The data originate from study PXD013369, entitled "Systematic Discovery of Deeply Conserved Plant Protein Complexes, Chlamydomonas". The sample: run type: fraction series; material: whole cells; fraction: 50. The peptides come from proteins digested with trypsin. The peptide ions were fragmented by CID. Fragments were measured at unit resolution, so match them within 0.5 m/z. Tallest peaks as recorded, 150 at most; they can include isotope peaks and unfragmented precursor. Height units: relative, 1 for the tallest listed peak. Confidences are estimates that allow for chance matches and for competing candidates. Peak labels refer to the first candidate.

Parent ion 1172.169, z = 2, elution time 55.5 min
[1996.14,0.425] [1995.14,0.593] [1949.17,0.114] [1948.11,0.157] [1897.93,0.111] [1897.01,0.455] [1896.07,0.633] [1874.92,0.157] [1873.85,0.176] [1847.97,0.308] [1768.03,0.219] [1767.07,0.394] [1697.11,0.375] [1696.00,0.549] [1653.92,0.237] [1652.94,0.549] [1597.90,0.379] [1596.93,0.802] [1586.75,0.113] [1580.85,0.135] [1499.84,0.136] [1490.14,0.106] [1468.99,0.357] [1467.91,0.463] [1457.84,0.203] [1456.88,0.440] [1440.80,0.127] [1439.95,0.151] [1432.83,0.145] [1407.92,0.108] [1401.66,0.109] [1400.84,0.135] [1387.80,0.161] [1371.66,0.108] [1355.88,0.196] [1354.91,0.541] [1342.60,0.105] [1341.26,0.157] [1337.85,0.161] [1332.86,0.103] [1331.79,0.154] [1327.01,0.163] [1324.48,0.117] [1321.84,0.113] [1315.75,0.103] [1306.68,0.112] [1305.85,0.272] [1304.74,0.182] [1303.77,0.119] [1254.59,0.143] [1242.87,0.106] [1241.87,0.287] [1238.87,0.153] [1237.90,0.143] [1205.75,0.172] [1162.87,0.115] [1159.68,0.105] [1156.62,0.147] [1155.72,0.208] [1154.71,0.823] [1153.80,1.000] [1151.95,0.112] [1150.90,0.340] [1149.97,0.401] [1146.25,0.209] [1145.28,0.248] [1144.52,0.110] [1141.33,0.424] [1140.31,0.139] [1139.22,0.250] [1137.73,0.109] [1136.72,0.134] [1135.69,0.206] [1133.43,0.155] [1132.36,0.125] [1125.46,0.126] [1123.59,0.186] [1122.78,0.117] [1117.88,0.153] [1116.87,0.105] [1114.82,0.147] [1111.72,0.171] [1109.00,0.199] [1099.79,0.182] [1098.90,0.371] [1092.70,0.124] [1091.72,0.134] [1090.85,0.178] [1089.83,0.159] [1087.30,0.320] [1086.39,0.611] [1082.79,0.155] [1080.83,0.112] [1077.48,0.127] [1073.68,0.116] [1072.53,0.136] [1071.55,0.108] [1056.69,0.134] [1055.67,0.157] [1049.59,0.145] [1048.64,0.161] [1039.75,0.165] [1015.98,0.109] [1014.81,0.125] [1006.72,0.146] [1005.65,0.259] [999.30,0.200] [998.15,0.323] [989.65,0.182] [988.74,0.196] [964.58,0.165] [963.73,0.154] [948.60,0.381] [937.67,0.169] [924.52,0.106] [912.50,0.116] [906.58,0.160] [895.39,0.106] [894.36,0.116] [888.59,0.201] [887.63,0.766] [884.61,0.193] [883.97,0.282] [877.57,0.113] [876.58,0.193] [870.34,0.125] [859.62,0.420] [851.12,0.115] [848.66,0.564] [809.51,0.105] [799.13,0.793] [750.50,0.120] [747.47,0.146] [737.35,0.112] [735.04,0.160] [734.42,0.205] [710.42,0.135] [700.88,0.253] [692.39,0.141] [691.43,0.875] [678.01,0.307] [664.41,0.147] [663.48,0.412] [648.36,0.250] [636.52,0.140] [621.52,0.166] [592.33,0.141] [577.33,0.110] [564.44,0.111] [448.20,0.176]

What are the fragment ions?
448.20 is y4, 577.33 is y5 +E, 648.36 is y6 +A, 747.47 is y7 +V, 1456.88 is y14, 1652.94 is y16 +PV, 1948.11 is y19 +PVV, 592.33 is b6, 691.43 is b7 +V, 887.63 is b9 +PV, 1055.67 is b11 +PA, 1354.91 is b14 +DAL, 678.01 is b14++, 1467.91 is b15 +L, 1596.93 is b16 +E, 799.13 is b16++, 1696.00 is b17 +V, 848.66 is b17++, 1767.07 is b18 +A, 1896.07 is b19 +E, 948.60 is b19++, 1995.14 is b20 +V, 998.15 is b20++, 564.44 is a6, 663.48 is a7, 859.62 is a9, 876.58 is y8 or y17++, 692.39 is b7 M+1, 888.59 is b9 M+1, 1355.88 is b14 M+1, 1457.84 is y14 M+1, 1468.99 is b15 M+1, 1597.90 is b16 M+1, 1653.92 is y16 M+1, 1697.11 is b17 M+1, 1768.03 is b18 M+1, 1897.01 is b19 M+1, 1949.17 is y19 M+1, 1996.14 is b20 M+1

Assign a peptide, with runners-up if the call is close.
1) RAPAPVVPVPADALLEVAEVTTK (near certain, 99%)

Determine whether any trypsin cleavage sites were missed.
It contains 1, located after R1.

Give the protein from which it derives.
C2H2-type domain-containing protein (CHLRE_03g152150v5, A8J2L0), residues 302 to 324.

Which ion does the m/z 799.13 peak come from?
m/z 799.13 = b16++; the first 16 residues (RAPAPVVPVPADALLE), charge 2+.

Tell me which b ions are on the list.
b6, b7, b9, b11, b14, b15, b16, b17, b18, b19 and b20.